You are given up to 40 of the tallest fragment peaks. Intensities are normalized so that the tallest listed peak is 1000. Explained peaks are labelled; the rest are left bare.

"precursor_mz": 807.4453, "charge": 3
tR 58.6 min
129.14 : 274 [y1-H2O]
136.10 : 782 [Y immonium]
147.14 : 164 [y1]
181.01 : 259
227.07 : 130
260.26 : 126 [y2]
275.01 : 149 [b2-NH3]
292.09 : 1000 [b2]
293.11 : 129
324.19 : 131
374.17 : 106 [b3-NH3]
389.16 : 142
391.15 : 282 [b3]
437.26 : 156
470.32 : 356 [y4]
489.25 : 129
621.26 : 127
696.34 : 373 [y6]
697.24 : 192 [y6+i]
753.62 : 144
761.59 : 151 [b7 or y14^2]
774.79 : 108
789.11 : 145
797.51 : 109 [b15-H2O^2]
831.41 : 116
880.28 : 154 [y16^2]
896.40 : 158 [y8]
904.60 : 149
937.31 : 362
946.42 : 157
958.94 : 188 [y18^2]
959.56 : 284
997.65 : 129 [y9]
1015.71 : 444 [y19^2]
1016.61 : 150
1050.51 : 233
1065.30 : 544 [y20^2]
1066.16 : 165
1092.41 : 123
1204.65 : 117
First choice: YQVLSAVHTHSSITSIPEPLLK
Assignment confidence: confident
Modifications: none
Calculated mass: 2419.3111 Da
Share of listed intensity explained: 62%
Bond coverage: 10 of 21
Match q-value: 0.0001
Observed mass: 2419.314 Da

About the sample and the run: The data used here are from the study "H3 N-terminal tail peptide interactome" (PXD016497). The sample is from Xenopus laevis. Conditions of this sample: material: egg extract; extract: biotinylated H3.3 N-terminal tail peptide pull-down, streptavidin beads. Enzyme: trypsin. The mass spectrometer used was Orbitrap Fusion, with HCD as the fragmentation method. MS2 resolution: low (0.5 m/z tolerance).